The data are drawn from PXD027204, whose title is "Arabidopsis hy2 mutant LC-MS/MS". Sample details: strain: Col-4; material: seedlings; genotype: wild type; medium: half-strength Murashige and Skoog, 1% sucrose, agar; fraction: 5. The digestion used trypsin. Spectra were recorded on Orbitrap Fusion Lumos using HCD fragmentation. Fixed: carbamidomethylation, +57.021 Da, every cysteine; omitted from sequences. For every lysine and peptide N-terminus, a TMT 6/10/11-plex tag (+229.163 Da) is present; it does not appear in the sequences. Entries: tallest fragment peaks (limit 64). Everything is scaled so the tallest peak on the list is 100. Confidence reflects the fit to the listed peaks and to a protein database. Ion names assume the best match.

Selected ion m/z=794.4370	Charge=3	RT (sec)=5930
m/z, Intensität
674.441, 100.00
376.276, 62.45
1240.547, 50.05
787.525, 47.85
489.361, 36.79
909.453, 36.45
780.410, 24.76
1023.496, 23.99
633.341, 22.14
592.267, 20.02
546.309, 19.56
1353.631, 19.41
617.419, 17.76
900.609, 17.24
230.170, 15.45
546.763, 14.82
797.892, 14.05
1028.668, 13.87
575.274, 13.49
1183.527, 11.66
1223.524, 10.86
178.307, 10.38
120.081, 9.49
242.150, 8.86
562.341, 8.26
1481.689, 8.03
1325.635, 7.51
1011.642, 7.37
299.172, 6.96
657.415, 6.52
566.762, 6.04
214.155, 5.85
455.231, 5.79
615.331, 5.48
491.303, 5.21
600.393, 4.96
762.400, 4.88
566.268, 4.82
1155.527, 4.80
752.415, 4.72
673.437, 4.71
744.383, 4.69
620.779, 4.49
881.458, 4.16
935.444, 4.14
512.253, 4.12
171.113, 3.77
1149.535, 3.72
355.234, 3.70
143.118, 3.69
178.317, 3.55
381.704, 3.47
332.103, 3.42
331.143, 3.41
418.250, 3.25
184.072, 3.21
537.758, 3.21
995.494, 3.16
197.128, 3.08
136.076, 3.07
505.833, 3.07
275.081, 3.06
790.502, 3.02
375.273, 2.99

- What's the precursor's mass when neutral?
  Taking the proton mass 1.00728 off the m/z and then multiplying by 3 gives 2380.289 Da.

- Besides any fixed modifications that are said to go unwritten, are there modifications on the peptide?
  No modifications to list.

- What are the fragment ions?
  y1 at 376.276 | y2 at 489.361 | y3 at 617.419 | y4 at 674.441 | y5 at 787.525 | y6 at 900.609 | y7 at 1028.668 | b2 at 418.250 | b3 at 546.309 | b4 at 633.341 | b5 at 780.410 | b6 at 909.453 | b7 at 1023.496 | b8 at 1183.527 | b9 at 1240.547 | b10 at 1353.631 | b11 at 1481.689 | y3-NH3 at 600.393 | y4-NH3 at 657.415 | y7-NH3 at 1011.642 | b4-H2O at 615.331 | b5-H2O at 762.400 | b9-NH3 at 1223.524 | a5 at 752.415 | a6 at 881.458 | a7 at 995.494 | a8 at 1155.527 | a10 at 1325.635 | GI-CO internal at 143.118 | GI internal at 171.113 | IQ-CO internal at 214.155 | IQ internal at 242.150 | NC internal at 275.081 | GIQ internal at 299.172 | CGI internal at 331.143 | NCG internal at 332.103 | IQL internal at 355.234 | Imm-F at 120.081 | whole tag at 230.170

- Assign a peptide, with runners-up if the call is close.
  1. STQSFENCGIQLLGQIK, probability 99%

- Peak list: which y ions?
  y1, y2, y3, y4, y5, y6 and y7.

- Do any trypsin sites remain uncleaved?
  None present.